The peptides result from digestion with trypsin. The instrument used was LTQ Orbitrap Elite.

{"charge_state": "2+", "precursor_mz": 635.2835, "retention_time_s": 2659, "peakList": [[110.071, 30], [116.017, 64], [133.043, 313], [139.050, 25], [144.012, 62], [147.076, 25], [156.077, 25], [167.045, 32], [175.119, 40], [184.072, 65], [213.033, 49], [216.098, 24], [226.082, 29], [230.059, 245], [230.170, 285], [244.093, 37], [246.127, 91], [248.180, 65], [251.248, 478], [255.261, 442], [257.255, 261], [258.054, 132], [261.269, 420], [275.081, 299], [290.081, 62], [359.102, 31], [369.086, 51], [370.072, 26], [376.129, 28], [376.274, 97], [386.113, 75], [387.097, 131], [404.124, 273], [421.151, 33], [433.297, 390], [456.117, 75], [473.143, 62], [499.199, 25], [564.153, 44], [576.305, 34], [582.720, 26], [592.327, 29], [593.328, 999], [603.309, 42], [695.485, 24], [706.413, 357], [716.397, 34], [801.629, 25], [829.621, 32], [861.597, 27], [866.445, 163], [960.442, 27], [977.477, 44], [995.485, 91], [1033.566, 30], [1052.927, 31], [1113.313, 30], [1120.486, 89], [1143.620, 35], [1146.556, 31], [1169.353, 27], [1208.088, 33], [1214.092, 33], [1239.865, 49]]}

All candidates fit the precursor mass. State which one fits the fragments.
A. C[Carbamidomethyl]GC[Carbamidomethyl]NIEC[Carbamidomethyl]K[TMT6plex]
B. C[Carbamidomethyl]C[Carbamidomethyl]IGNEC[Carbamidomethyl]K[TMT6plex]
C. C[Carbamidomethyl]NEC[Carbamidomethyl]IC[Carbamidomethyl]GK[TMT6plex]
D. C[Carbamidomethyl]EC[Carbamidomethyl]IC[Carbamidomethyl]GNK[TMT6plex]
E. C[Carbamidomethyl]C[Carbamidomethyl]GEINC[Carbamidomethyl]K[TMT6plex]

Result: C, C[Carbamidomethyl]NEC[Carbamidomethyl]IC[Carbamidomethyl]GK[TMT6plex].

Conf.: near certain
Explained peaks:
ion	m/z
a1+	133.043
internal NE-CO	216.098
internal NE-H2O	226.082
tag ion	230.170
internal NE	244.093
b2-NH3+	258.054
b2+	275.081
internal EC[Carbamidomethyl]	290.081
a3+	376.129
y1+	376.274
b3-H2O+	386.113
b3-NH3+	387.097
b3+	404.124
y2+	433.297
b4+	564.153
y3-NH3+	576.305
y3+	593.328
y4+	706.413
y5+	866.445
y6-H2O+	977.477
y6+	995.485